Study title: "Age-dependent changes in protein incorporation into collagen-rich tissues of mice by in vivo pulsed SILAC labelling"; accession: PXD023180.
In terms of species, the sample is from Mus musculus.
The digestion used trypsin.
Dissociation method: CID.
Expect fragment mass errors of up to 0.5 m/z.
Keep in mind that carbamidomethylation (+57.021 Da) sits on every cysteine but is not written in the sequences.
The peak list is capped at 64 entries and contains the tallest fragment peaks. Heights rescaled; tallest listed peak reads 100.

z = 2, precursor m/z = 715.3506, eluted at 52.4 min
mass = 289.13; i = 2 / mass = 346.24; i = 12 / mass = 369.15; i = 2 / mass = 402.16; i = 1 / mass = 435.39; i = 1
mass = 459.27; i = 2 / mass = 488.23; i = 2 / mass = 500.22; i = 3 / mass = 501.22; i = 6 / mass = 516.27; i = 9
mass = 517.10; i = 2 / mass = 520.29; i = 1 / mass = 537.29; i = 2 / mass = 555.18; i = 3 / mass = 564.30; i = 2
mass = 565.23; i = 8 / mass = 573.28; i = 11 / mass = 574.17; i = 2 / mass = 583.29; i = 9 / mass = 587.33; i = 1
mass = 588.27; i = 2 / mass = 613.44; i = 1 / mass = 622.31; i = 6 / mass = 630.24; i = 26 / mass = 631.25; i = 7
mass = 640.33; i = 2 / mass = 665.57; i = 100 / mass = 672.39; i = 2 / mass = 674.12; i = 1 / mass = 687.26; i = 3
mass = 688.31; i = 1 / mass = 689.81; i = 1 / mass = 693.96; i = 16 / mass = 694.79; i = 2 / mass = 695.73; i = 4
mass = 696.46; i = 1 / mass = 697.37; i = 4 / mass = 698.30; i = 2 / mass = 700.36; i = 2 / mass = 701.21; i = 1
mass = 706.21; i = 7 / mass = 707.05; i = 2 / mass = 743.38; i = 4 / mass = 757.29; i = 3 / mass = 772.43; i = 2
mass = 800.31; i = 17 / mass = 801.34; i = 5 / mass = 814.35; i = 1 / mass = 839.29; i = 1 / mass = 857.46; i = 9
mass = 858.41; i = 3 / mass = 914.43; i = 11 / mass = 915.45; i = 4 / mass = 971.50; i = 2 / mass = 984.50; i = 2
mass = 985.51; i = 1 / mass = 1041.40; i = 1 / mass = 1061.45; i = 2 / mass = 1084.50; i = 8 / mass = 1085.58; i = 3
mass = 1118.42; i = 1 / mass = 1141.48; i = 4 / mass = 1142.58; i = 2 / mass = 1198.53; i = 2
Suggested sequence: (+43.01)-GPGGGFGGGIGGGIGGGR 90%
Mods: carbamylation on the N-terminus
Formula: C59H92N22O20
Mass error: +0.6 ppm
Bond coverage: 9 of 17
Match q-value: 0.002
Source protein: Keratin, type II cytoskeletal 1b (Krt77, Q6IFZ6)
Location: 82-99
Precursor neutral mass: 1428.687 Da
Order not shown by the fragments: P2-G5, F6-G7, G17-R18
Peak identities:
289.13 → y3
346.24 → y4
369.15 → b5
459.27 → y5
488.23 → a6
516.27 → y6 or b6
555.18 → b7-H2O
573.28 → y7 or b7
630.24 → b8 or y8
665.57 → y17(2+)
687.26 → b9
688.31 → b9+i
743.38 → y9
772.43 → a10
800.31 → b10
801.34 → b10+i
857.46 → y11
858.41 → y11+i
914.43 → y12 or b12
1061.45 → y13
1084.50 → b14
1085.58 → b14+i
1141.48 → b15
1142.58 → b15+i
1198.53 → b16